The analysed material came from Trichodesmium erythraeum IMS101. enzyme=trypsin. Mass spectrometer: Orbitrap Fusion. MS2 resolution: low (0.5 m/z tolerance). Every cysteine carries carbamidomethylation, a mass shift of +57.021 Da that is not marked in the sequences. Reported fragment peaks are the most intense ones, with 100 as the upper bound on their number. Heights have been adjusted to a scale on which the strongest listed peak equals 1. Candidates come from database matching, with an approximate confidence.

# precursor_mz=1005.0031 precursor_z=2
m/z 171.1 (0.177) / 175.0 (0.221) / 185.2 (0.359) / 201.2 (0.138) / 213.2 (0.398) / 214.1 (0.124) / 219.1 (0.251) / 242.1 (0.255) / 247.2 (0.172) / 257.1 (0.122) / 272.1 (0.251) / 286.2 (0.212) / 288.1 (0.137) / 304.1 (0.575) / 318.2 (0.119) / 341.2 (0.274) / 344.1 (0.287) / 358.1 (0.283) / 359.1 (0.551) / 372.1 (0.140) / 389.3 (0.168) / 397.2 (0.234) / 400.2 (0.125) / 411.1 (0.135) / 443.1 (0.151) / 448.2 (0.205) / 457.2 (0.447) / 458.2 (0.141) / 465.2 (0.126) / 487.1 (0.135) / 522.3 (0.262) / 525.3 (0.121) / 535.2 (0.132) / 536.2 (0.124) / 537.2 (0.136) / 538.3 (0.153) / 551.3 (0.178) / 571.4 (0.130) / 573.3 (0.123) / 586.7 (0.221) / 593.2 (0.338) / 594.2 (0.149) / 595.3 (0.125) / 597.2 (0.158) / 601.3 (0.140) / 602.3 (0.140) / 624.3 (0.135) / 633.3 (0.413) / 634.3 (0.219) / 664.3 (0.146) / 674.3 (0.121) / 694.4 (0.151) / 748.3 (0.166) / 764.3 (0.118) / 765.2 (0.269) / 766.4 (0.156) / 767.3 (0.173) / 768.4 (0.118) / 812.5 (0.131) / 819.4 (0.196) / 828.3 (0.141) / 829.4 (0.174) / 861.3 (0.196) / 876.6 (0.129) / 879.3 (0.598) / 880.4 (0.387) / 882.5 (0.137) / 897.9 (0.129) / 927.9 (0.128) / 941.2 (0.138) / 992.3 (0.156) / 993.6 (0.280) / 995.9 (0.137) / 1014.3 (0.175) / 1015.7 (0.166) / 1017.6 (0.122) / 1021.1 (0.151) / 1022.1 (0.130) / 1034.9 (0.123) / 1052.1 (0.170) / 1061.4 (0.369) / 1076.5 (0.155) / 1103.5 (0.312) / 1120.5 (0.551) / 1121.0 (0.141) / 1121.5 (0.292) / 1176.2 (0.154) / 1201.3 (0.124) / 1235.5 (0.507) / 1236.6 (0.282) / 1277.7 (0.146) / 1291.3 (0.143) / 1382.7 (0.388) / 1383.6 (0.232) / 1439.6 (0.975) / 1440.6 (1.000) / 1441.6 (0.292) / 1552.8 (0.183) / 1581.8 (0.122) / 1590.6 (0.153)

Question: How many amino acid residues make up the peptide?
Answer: Its length is 18 residues.

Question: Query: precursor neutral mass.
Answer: Mass (neutral) 2007.992 Da, computed as (m/z − 1.00728) × 2.

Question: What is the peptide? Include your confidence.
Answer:
#1 LVEDIGFDQLNTAAYSPR (99%)

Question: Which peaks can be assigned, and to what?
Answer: {"y(1)+": 175.0, "a(2)+": 185.2, "b(2)+": 213.2, "y(2)+": 272.1, "y(3)-H2O+": 341.2, "y(3)+": 359.1, "b(4)+": 457.2, "b(4)+ iso1": 458.2, "y(4)+": 522.3, "y(5)+": 593.2, "y(5)+ iso1": 594.2, "y(6)+": 664.3, "y(7)-NH3+": 748.3, "y(7)+": 765.2, "y(7)+ iso1": 766.4, "a(8)+ or y(8)-H2O+": 861.3, "y(8)+": 879.3, "y(8)+ iso1": 880.4, "y(9)+": 992.3, "precursor-H2O++": 995.9, "b(9)+": 1017.6, "y(10)-NH3+": 1103.5, "y(10)+": 1120.5, "y(11)+": 1235.5, "y(11)+ iso1": 1236.6, "y(12)+": 1382.7, "y(12)+ iso1": 1383.6, "y(13)+": 1439.6, "y(13)+ iso1": 1440.6, "y(14)+": 1552.8}

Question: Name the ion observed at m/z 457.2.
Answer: You are looking at b(4)+ at m/z 457.2, which corresponds to the first 4 residues (LVED), charge 1+.

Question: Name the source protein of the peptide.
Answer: tRNA-2-methylthio-N(6)-dimethylallyladenosine synthase (miaB, Q119H9), residues 329 to 346.

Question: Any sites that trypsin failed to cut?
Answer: None were missed.